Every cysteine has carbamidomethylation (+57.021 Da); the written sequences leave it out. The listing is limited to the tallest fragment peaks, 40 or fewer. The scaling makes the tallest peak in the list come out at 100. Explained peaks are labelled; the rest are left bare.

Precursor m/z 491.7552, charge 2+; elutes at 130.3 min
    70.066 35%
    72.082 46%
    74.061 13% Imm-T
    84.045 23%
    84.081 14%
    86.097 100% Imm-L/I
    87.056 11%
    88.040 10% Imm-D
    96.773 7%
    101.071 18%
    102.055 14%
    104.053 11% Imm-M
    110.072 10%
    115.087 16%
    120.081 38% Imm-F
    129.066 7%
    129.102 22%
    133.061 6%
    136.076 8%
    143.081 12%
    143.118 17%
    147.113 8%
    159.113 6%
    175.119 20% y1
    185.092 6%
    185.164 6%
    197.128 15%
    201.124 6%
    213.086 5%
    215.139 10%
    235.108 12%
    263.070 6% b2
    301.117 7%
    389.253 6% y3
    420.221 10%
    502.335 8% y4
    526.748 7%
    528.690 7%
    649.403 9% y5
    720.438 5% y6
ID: M(ox)DAFLTIR
Reliability: probable
Error: +0.5 ppm
Intensity explained: 38%
Observed mass: 981.496 Da
Termini: one end was not made by the enzyme

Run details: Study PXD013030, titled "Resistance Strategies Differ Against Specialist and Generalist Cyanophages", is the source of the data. Protease for the digest: trypsin. The mass spectrometer used was Q Exactive, with HCD as the fragmentation method.